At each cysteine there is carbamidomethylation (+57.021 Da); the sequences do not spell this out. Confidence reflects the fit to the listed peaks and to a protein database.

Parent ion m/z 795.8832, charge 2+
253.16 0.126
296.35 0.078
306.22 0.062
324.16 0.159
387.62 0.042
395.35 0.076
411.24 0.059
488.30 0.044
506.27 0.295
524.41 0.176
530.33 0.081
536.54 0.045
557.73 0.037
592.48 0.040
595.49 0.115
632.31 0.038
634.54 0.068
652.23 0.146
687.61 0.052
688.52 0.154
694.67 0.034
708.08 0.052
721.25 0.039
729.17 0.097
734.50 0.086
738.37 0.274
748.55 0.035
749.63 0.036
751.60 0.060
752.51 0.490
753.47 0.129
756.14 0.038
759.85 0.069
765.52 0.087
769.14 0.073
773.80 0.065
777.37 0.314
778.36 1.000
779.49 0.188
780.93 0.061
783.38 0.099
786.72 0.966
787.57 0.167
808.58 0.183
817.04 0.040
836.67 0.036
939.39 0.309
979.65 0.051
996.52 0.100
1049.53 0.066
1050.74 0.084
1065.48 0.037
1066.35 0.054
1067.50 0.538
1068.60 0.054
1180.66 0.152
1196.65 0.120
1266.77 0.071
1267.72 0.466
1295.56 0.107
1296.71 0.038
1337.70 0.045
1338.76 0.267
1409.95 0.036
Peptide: DHASIQMNVAEVDR(+6)
Estimated confidence: 0.99
Modified residues: a heavy SILAC label on R14
Chemical formula: C58[13C]6H105N21O24S
Precursor error: -2.8 ppm
Cleavages seen: 11 of 13
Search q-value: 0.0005
Observed mass: 1589.752 Da
Residues whose order the peaks leave open: A10-E11, D13-R14
Peak annotations: 253.16 (b2), 306.22 (b3-18), 324.16 (b3), 395.35 (y3), 411.24 (b4), 506.27 (b5-18 or y4-18), 524.41 (y4 or b5), 595.49 (y5), 652.23 (b6), 694.67 (y6), 738.37 (y13(2+)), 765.52 (b7-18), 783.38 (b7), 786.72 (p-18(2+)), 808.58 (y7), 939.39 (y8), 979.65 (b9-17), 996.52 (b9), 1067.50 (y9), 1068.60 (y9 iso1), 1180.66 (y10), 1196.65 (b11), 1267.72 (y11), 1295.56 (b12), 1296.71 (b12 iso1), 1338.76 (y12)

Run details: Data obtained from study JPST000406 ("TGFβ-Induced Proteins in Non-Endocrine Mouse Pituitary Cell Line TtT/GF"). The sample originates from Mus musculus. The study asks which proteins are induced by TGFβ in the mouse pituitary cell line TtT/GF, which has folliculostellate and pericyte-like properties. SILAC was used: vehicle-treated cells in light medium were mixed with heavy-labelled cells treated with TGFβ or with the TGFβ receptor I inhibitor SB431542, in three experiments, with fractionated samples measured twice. Sample details: strain: TtT/GF; material: cultured cells; silac mix: vehicle (light) and TGFβ (heavy); fraction: fraction 5. The protein sample was treated with trypsin for digestion. Instrument: LTQ Orbitrap. Low-resolution MS/MS; allow 0.5 m/z on fragment masses.